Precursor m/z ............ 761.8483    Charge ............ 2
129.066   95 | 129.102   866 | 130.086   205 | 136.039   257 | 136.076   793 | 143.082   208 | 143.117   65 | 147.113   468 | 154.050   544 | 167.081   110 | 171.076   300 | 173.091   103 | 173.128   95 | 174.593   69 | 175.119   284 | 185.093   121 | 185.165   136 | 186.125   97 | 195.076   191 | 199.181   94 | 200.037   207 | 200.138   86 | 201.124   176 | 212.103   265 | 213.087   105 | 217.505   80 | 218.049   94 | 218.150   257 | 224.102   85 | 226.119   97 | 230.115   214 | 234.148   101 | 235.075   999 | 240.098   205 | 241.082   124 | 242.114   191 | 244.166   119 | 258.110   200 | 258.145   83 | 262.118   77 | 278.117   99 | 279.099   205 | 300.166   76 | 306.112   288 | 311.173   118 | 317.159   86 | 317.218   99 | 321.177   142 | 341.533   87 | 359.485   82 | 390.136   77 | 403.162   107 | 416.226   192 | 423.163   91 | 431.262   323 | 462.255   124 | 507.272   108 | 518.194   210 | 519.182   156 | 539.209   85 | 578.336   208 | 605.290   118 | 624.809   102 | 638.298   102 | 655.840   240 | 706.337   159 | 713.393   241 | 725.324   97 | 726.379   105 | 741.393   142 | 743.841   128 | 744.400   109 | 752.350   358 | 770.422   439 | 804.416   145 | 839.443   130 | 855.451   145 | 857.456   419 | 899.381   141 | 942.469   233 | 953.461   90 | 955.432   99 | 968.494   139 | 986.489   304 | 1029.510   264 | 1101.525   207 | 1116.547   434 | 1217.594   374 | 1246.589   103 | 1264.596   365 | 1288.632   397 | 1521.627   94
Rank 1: SM(ox)ATSSSNYFNVAK 0.99
Mods: oxidation on M2 | Elemental formula: C64H99N17O24S | Theoretical neutral mass: 1521.6770 Da | Explained intensity: 40% | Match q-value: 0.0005
Peak labels: y1-H2O at 129.10, y1-NH3 at 130.09, Imm-Y at 136.08, y1 at 147.11, b2-CH4SO at 171.08, y2-H2O at 200.14, y2-NH3 at 201.12, y2 at 218.15, b2 at 235.08, b3-CH4SO at 242.11, a3 at 278.12, b3 at 306.11, y3 at 317.22, y4 at 431.26, y5 at 578.34, y6 at 741.39, y7 at 855.45, y8 at 942.47, y9 at 1029.51, y10 at 1116.55, y11 at 1217.59, y12 at 1288.63

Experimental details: The protease here was trypsin. Acquisition instrument: Orbitrap Fusion Lumos.